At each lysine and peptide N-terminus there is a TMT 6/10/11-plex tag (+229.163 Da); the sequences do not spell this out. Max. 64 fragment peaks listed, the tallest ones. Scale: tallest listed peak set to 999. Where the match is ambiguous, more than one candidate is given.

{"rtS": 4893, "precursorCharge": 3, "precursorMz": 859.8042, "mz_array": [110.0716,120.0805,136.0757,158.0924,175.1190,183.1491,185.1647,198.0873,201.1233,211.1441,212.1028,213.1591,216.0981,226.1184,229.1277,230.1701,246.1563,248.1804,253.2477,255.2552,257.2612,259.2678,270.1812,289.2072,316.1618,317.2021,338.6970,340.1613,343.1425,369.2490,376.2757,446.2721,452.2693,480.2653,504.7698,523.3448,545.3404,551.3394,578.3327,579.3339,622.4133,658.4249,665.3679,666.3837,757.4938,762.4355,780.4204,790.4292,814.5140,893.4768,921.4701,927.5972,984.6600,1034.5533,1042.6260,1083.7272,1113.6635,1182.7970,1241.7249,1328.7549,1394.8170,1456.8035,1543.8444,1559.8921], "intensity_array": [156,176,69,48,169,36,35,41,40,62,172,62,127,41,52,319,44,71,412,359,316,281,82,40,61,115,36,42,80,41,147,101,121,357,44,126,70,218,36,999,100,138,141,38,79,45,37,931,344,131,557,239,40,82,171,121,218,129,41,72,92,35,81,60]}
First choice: SYVPNMISGASQADIGVLVISAR [99%]
Mods: only the fixed ones
Theoretical neutral mass: 2576.3835 Da
Matched intensity: 68%
Bonds covered: 19 of 22
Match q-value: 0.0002
Measured neutral mass: 2576.391 Da
Residues the ladder does not order: P4-N5, G9-A10, I20-S21
Peak annotations: 175.1190: y1, 246.1563: y2, 446.2721: y4, 545.3404: y5, 658.4249: y6, 757.4938: y7, 814.5140: y8, 927.5972: y9, 1042.6260: y10, 1113.6635: y11, 1241.7249: y12, 1328.7549: y13, 1456.8035: y15, 1543.8444: y16, 317.2021: b1, 480.2653: b2, 579.3339: b3, 790.4292: b5, 921.4701: b6, 1034.5533: b7, 158.0924: y1-NH3, 229.1277: y2-NH3, 316.1618: y3-NH3, 289.2072: a1, 452.2693: a2, 551.3394: a3, 762.4355: a5, 893.4768: a6, 185.1647: VL-CO internal, 198.0873: SQ-H2O internal, 201.1233: IS internal, 212.1028: PN internal, 213.1591: VL internal, 216.0981: SQ internal, 270.1812: IGV internal, 343.1425: PNM internal, 369.2490: GVLV internal, 136.0757: immonium Y, 230.1701: tag ion

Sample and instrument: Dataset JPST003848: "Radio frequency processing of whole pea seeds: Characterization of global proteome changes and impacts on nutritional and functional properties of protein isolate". Sample: Lathyrus oleraceus subsp. oleraceus. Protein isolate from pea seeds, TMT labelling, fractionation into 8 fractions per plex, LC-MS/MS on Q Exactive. Experimental condition: material: seed protein isolate. Enzyme: trypsin. Note that the instrument was Q Exactive.